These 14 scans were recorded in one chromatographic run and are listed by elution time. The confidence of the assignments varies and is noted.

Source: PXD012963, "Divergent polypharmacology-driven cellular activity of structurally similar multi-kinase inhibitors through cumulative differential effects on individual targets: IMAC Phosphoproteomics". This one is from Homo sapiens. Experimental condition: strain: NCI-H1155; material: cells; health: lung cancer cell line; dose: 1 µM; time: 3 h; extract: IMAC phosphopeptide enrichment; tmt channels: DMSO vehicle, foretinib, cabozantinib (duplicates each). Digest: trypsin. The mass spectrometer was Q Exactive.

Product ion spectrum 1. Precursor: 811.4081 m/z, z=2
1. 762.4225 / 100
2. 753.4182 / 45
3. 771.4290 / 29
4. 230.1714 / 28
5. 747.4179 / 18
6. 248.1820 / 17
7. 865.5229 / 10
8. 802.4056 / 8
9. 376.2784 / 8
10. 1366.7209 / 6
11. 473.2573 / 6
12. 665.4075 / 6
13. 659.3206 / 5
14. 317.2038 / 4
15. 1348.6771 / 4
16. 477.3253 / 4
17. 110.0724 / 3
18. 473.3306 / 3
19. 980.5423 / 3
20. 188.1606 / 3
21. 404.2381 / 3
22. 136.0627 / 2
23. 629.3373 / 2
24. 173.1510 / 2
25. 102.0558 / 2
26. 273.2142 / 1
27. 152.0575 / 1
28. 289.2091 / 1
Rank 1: [TMT6plex]-SSS[Phospho]ADSLSTTK[TMT6plex]
Match probability: 0.95
Other candidates: none
Identified fragments: 230.1714 -> cleaved tag, 289.2091 -> a1, 317.2038 -> b1, 376.2784 -> y1, 404.2381 -> b2, 473.2573 -> b3-H3PO4, 477.3253 -> y2, 659.3206 -> b5-H3PO4, 665.4075 -> y4, 762.4225 -> precursor-H3PO4 2+, 802.4056 -> precursor-H2O 2+, 865.5229 -> y6, 980.5423 -> y7

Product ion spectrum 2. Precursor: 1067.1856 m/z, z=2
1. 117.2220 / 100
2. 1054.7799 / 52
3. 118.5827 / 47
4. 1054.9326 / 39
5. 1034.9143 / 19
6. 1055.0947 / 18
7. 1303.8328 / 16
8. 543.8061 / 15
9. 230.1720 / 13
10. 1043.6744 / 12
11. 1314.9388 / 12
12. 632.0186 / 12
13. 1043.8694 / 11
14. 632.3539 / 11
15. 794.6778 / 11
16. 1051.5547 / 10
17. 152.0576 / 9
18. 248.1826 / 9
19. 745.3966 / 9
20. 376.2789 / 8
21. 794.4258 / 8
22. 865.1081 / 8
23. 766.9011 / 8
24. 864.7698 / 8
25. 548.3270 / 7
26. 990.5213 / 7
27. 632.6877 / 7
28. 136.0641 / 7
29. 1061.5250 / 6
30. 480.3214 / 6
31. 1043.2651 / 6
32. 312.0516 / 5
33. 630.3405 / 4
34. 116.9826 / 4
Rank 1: unassigned

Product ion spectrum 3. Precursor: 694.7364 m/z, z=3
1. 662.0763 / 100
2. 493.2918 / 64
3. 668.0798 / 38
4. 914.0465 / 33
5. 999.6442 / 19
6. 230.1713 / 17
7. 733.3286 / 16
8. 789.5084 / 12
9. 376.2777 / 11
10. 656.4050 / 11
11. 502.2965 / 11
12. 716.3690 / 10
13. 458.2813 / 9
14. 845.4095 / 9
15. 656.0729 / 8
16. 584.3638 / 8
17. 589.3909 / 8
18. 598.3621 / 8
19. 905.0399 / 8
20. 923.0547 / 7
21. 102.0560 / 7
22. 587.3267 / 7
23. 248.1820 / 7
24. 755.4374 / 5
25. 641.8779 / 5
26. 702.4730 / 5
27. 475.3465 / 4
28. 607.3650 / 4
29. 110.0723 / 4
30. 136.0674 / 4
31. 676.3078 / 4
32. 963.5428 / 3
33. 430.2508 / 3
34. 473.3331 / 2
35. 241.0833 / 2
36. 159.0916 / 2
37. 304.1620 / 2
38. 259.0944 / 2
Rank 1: [TMT6plex]-AEEK[TMT6plex]S[Phospho]PISINVK[TMT6plex]
Match probability: 0.99
Other candidates: none
Identified fragments: 102.0560 -> immonium E, 230.1713 -> cleaved tag, 241.0833 -> EE-H2O internal, 259.0944 -> EE internal, 376.2777 -> y1, 430.2508 -> b2, 475.3465 -> y2, 493.2918 -> b5-H3PO4 2+, 589.3909 -> y3, 598.3621 -> b7-H3PO4 2+, 641.8779 -> b8-H3PO4 2+, 662.0763 -> precursor-H3PO4 3+, 702.4730 -> y4, 755.4374 -> b10-H3PO4 2+, 789.5084 -> y5, 999.6442 -> y7

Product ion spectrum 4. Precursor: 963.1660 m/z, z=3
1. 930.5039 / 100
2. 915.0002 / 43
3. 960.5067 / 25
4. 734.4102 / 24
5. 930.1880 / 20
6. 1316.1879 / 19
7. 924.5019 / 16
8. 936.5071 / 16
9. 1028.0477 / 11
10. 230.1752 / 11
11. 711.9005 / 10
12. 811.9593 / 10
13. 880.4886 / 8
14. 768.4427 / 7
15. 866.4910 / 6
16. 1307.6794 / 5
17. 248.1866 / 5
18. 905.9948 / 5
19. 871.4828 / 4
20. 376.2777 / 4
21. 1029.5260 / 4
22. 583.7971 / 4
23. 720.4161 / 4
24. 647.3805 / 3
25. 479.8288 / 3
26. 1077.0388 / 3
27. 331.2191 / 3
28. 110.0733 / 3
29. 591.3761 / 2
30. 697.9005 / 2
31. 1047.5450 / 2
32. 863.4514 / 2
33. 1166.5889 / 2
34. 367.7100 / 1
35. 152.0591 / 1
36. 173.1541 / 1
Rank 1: [+229.1629]-TFLESK[+229.1629]EELSHS[+79.9663]PEPC[+58.0055]TK[+229.1629]
Match probability: 0.90
Other candidates: none
Identified fragments: 110.0733 -> immonium H, 331.2191 -> b1, 376.2777 -> y1, 591.3761 -> b3, 647.3805 -> b7 2+, 711.9005 -> b8 2+, 720.4161 -> b4, 768.4427 -> b9 2+, 811.9593 -> b10 2+, 871.4828 -> b11-H2O 2+, 880.4886 -> b11 2+, 915.0002 -> b12-H3PO4 2+, 930.5039 -> precursor-H3PO4 3+, 1028.0477 -> b14-H3PO4 2+, 1077.0388 -> b14 2+

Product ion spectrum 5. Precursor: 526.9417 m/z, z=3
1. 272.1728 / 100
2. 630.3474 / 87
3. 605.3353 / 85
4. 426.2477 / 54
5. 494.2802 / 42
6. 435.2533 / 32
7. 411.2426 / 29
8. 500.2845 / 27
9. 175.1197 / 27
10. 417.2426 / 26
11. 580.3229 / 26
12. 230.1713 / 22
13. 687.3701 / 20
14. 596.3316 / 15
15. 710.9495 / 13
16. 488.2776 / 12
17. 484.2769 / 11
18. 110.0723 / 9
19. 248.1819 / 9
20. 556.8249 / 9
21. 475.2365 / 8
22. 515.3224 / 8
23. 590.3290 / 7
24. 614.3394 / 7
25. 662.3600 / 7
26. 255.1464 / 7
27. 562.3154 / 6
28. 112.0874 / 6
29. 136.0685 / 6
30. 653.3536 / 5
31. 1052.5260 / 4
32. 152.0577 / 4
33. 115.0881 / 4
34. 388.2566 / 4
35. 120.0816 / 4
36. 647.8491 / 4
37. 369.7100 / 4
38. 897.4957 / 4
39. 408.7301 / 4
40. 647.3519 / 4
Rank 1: [TMT6plex]-WVDGPLRSS[Phospho]PR
Match probability: 0.85
Other candidates: none
Identified fragments: 112.0874 -> immonium R-NH3, 175.1197 -> y1, 230.1713 -> cleaved tag, 255.1464 -> y2-NH3, 272.1728 -> y2, 388.2566 -> a1, 426.2477 -> y8-H3PO4 2+, 475.2365 -> y8 2+, 494.2802 -> precursor-H3PO4 3+, 515.3224 -> b2, 562.3154 -> b8-NH3 2+, 605.3353 -> b9-H3PO4 2+, 630.3474 -> b3, 687.3701 -> b4

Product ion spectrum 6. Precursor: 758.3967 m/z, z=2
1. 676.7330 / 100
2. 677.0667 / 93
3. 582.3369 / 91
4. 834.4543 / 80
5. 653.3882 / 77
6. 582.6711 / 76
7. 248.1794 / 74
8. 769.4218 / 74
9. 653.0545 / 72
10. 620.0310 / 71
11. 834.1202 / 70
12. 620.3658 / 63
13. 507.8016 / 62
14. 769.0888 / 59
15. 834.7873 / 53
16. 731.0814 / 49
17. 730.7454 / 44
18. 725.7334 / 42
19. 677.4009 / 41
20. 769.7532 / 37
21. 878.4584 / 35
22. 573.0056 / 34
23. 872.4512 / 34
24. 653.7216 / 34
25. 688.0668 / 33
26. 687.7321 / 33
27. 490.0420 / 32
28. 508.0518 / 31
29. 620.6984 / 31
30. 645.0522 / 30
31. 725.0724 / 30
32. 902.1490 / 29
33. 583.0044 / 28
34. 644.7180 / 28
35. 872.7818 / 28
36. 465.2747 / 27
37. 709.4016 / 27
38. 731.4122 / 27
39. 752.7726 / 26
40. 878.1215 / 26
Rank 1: no peptide assigned

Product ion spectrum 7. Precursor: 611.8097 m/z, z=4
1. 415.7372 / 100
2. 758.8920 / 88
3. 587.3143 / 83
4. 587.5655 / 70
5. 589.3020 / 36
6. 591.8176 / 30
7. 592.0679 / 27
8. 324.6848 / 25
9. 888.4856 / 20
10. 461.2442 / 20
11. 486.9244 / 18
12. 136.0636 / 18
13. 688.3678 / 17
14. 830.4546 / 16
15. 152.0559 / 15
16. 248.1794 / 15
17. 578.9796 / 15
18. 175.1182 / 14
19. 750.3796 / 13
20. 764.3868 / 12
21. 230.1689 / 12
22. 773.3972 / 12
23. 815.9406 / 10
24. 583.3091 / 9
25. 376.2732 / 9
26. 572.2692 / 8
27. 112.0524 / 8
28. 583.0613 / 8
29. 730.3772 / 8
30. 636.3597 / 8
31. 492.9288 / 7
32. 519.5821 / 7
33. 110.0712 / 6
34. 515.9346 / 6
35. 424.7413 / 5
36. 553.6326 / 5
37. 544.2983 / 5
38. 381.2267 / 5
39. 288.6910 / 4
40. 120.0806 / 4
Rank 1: [TMT6plex]-FRDLS[Phospho]PPRYDSLVQSQAR
Match probability: 0.99
Other candidates: none
Identified fragments: 120.0806 -> immonium F, 175.1182 -> y1, 230.1689 -> cleaved tag, 324.6848 -> b3 2+, 381.2267 -> b4 2+, 415.7372 -> b5-H3PO4 2+, 461.2442 -> y4, 519.5821 -> b10 3+, 572.2692 -> y5-NH3, 587.3143 -> precursor-H3PO4 4+, 587.5655 -> precursor-H3PO4 4+ isotope, 589.3020 -> y5, 688.3678 -> y6, 750.3796 -> y13-NH3 2+, 758.8920 -> y13 2+, 773.3972 -> b11-H3PO4 2+, 888.4856 -> y8

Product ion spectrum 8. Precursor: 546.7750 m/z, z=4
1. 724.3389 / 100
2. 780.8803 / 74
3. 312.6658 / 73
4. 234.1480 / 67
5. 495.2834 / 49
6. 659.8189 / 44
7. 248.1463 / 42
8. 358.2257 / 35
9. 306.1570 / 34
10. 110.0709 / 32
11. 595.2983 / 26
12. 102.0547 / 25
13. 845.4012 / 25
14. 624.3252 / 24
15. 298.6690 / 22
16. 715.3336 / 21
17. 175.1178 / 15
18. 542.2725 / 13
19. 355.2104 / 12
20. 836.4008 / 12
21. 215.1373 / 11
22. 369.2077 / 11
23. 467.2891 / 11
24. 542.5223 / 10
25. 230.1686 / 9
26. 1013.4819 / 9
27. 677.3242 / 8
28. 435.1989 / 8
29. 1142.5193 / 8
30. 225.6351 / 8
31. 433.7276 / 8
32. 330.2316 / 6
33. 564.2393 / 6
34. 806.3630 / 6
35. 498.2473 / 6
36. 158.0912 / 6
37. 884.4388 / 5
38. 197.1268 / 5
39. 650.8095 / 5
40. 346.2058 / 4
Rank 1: [TMT6plex]-QHEIEELNRELEEMR
Match probability: 0.99
Other candidates: none
Identified fragments: 102.0547 -> immonium E, 110.0709 -> immonium H, 158.0912 -> y1-NH3, 175.1178 -> y1, 230.1686 -> cleaved tag, 248.1463 -> b2 2+, 306.1570 -> y2, 312.6658 -> b3 2+, 330.2316 -> a1, 358.2257 -> b1, 369.2077 -> b4 2+, 433.7276 -> b5 2+, 435.1989 -> y3, 467.2891 -> a2, 495.2834 -> b2, 498.2473 -> b6 2+, 542.2725 -> precursor-H2O 4+, 542.5223 -> precursor-NH3 4+, 564.2393 -> y4, 595.2983 -> y9 2+, 624.3252 -> b3, 650.8095 -> y10-H2O 2+, 659.8189 -> y10 2+, 677.3242 -> y5, 715.3336 -> y11-H2O 2+, 724.3389 -> y11 2+, 780.8803 -> y12 2+, 806.3630 -> y6, 836.4008 -> y13-H2O 2+, 845.4012 -> y13 2+

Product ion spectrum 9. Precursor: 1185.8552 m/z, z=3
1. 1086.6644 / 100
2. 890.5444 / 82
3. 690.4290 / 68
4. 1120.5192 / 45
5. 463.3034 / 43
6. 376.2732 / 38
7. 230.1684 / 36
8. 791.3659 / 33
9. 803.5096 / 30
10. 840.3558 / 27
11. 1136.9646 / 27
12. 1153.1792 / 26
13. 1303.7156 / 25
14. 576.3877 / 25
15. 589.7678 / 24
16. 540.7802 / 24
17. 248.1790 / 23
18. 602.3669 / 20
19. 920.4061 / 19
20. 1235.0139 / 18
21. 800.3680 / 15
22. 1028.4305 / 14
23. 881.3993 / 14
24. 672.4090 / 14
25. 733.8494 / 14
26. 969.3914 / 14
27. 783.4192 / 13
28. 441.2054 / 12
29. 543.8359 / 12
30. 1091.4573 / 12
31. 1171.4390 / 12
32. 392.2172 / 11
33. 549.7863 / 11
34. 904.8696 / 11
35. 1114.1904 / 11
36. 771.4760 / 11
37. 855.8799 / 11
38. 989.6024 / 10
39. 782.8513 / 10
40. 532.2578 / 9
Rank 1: [+229.1629]-NVRS[+79.9663]DIS[+79.9663]DQEEDEESEGC[+58.0055]PVSINLSK[+229.1629]
Match probability: 0.90
Other candidates: none
Identified fragments: 230.1684 -> cleaved tag, 376.2732 -> y1, 392.2172 -> b5-H3PO4 2+, 441.2054 -> b5 2+, 463.3034 -> y2, 532.2578 -> b7-H3PO4 2+, 543.8359 -> y8 2+, 576.3877 -> y3, 589.7678 -> b8-H3PO4 2+, 690.4290 -> y4, 783.4192 -> b5-H3PO4, 803.5096 -> y5, 840.3558 -> b12-H3PO4 2+, 881.3993 -> b5, 890.5444 -> y6, 904.8696 -> b13-H3PO4 2+, 969.3914 -> b14-H3PO4 2+, 1086.6644 -> y8, 1153.1792 -> precursor-H3PO4 3+

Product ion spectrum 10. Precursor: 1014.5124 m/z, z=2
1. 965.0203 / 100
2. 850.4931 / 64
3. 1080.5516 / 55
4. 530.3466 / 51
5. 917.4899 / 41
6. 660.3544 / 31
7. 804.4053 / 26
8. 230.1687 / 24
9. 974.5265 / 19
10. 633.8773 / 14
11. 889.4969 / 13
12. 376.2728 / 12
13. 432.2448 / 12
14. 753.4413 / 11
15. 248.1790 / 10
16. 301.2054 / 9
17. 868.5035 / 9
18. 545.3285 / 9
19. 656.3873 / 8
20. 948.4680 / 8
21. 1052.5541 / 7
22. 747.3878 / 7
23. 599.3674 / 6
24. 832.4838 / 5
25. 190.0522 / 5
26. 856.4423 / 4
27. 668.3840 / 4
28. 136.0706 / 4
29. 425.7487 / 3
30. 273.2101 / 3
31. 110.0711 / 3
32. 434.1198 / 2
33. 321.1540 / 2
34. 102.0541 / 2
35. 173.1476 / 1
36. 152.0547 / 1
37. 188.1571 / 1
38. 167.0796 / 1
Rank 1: [TMT6plex]-AMLDSGIYPPGS[Phospho]PGK[TMT6plex]
Match probability: 0.99
Other candidates: none
Identified fragments: 230.1687 -> cleaved tag, 273.2101 -> a1, 301.2054 -> b1, 376.2728 -> y1, 425.7487 -> y7-H3PO4 2+, 432.2448 -> b2, 530.3466 -> y3, 545.3285 -> b3, 599.3674 -> y4-H3PO4, 656.3873 -> y5-H3PO4, 660.3544 -> b4, 747.3878 -> b5, 753.4413 -> y6-H3PO4, 804.4053 -> b6, 850.4931 -> y7-H3PO4, 889.4969 -> a7, 917.4899 -> b7, 948.4680 -> y7, 1052.5541 -> a8, 1080.5516 -> b8

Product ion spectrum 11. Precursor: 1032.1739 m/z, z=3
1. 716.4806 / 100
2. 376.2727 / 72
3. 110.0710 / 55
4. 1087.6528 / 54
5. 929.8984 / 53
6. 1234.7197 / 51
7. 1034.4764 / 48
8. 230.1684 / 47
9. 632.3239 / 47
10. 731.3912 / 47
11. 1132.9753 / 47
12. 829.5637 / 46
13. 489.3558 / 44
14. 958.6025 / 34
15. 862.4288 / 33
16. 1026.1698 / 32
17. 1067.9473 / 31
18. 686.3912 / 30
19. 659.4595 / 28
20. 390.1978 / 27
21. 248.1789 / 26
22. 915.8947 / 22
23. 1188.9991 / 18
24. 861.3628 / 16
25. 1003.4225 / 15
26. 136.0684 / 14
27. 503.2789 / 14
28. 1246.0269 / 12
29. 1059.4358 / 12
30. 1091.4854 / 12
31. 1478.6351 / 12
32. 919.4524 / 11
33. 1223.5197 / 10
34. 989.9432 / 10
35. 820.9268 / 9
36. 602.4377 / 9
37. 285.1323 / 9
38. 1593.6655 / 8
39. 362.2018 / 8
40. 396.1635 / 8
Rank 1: [+229.1629]-C[+58.0055]IEVMGDGC[+58.0055]LNNEHFEELGGILK[+229.1629]
Match probability: 0.90
Other candidates: none
Identified fragments: 110.0710 -> immonium H, 230.1684 -> cleaved tag, 285.1323 -> HF internal, 376.2727 -> y1, 489.3558 -> y2, 602.4377 -> y3, 659.4595 -> y4, 686.3912 -> y10 2+, 716.4806 -> y5, 829.5637 -> y6, 958.6025 -> y7, 1087.6528 -> y8, 1234.7197 -> y9

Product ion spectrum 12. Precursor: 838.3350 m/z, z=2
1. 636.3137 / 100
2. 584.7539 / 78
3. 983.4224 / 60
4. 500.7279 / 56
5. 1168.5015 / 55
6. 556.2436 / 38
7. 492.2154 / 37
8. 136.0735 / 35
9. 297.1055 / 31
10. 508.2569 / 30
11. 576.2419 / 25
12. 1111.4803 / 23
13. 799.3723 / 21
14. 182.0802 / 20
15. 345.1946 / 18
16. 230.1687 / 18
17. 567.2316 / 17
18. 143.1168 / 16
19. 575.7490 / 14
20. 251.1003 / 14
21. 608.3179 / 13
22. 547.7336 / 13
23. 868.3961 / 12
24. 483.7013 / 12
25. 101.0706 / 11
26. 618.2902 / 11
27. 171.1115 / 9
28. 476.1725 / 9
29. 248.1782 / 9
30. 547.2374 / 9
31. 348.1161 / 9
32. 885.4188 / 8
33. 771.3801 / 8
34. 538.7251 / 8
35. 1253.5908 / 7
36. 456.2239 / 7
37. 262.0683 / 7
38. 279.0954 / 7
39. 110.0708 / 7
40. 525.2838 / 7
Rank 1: [TMT6plex]-DYQYS[Phospho]DQGIDY
Match probability: 0.99
Other candidates: none
Identified fragments: 101.0706 -> immonium Q, 136.0735 -> immonium Y, 143.1168 -> GI-CO internal, 171.1115 -> GI internal, 182.0802 -> y1, 230.1687 -> cleaved tag, 279.0954 -> y2-H2O, 297.1055 -> y2, 345.1946 -> b1, 508.2569 -> b2, 608.3179 -> a3, 636.3137 -> b3, 771.3801 -> a4, 799.3723 -> b4, 868.3961 -> b5-H3PO4, 983.4224 -> b6-H3PO4, 1111.4803 -> b7-H3PO4, 1168.5015 -> b8-H3PO4

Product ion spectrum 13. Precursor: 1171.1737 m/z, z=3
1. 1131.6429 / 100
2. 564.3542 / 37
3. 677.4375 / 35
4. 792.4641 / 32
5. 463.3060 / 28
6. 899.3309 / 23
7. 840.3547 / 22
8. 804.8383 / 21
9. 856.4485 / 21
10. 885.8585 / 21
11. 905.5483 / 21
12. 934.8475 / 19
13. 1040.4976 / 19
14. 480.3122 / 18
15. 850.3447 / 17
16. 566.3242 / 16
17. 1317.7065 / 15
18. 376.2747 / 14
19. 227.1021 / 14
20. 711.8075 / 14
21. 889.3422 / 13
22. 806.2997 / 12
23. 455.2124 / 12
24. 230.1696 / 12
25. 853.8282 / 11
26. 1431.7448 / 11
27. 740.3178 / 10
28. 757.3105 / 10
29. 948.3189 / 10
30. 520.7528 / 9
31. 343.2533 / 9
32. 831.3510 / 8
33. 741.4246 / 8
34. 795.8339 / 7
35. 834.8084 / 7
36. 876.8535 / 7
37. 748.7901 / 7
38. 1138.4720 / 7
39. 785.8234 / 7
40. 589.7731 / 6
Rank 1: [+229.1629]-LHGGFDS[+79.9663]DC[+58.0055]S[+79.9663]EDGEALNGEPELDLTSK[+229.1629]
Match probability: 0.90
Other candidates: none
Identified fragments: 227.1021 -> EP internal, 230.1696 -> cleaved tag, 343.2533 -> b1, 376.2747 -> y1, 455.2124 -> PELD internal, 463.3060 -> y2, 480.3122 -> b2, 520.7528 -> b8-H3PO4 2+, 564.3542 -> y3, 566.3242 -> y8 2+, 677.4375 -> y4, 741.4246 -> b5, 792.4641 -> y5, 856.4485 -> b6, 905.5483 -> y6, 1040.4976 -> b8-H3PO4, 1131.6429 -> y8, 1138.4720 -> b8, 1317.7065 -> y10, 1431.7448 -> y11

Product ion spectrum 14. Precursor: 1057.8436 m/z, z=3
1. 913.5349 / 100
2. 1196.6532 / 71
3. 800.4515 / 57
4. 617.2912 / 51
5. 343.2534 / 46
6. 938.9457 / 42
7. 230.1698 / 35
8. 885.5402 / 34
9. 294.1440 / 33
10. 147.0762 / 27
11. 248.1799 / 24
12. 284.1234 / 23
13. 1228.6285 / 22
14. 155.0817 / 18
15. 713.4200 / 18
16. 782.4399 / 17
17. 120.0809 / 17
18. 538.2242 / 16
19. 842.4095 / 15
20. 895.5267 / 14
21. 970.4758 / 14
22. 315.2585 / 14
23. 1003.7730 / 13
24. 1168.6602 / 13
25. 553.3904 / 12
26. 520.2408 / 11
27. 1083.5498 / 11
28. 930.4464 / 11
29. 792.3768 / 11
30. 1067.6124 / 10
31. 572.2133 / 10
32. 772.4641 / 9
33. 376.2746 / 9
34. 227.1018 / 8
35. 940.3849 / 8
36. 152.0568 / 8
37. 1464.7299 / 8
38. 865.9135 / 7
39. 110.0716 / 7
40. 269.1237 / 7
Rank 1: [+229.1629]-LPLC[+58.0055]SLPGEPGNGPDQQLQRS[+79.9663]PPEFQ
Match probability: 0.90
Other candidates: none
Identified fragments: 120.0809 -> immonium F, 147.0762 -> y1, 230.1698 -> cleaved tag, 269.1237 -> PGN internal, 284.1234 -> PGE internal, 294.1440 -> y2, 315.2585 -> a1, 343.2534 -> b1, 520.2408 -> y4, 538.2242 -> PGNGPD internal, 553.3904 -> b3, 617.2912 -> y5, 842.4095 -> y7-H3PO4, 938.9457 -> y17-H3PO4 2+, 940.3849 -> y7, 970.4758 -> y8-H3PO4, 1083.5498 -> y9-H3PO4